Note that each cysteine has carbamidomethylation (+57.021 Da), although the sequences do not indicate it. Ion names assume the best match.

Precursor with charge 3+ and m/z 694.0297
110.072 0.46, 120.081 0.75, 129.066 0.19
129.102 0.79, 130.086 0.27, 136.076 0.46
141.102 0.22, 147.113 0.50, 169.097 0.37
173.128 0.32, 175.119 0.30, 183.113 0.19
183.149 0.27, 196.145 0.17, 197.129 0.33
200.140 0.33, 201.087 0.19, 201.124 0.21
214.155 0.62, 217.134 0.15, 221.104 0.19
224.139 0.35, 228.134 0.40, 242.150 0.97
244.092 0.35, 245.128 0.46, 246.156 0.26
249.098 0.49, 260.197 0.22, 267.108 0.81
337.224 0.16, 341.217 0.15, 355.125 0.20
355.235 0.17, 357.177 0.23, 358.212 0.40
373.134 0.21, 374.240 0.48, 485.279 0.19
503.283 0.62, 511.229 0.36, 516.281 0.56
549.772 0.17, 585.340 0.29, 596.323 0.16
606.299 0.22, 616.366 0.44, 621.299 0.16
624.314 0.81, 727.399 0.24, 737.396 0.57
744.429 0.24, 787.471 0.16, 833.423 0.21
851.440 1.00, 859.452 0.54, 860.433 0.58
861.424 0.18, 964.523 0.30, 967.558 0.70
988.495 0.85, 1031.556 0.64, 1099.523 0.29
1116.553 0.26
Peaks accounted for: b7 at 851.44 | int. LQ at 242.15 | y8 at 988.50 | b5 at 624.31 | b2 at 267.11 | y1-H2O at 129.10 | F immonium at 120.08 | int. LQ-CO at 214.16 | y4 at 503.28 | b6 at 737.40 | y7 at 859.45 | y1 at 147.11 | b2-H2O at 249.10 | y3 at 374.24 | int. PF at 245.13 | H immonium at 110.07 | y5 at 616.37 | int. LN at 228.13 | int. PFI at 358.21 | b4 at 511.23 | int. DQ at 244.09 | int. LN-CO at 200.14 | b8 at 964.52 | int. PFILN at 585.34 | y9-NH3 at 1099.52 | y1-NH3 at 130.09 | y9 at 1116.55 | y6 at 744.43 | y6-NH3 at 727.40 | int. DQI at 357.18 | y2 at 260.20 | b5-H2O at 606.30 | b7-H2O at 833.42 | int. QED at 373.13 | int. QED-H2O at 355.13 | y9-H2O²⁺ at 549.77 | a5 at 596.32 | int. ILN at 341.22 | int. PF-CO at 217.13
Peptide: EHPFILNLQEDQIENLK
Posterior probability: 0.99
Mods: none | Precursor mass error: +1.7 ppm | Bonds covered: 14 of 16 | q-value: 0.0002 | Order not shown by the fragments: E1-H2, P3-F4

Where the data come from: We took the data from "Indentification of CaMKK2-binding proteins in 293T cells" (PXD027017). Sample origin: Homo sapiens. Sample conditions: strain: HEK293T; material: cells; genotype: Flag empty vector; treatment: pull-down control (Flag empty vector); extract: anti-Flag immunoprecipitate. Protein cleavage by trypsin. Tandem mass spectra were obtained on Q Exactive by means of HCD fragmentation.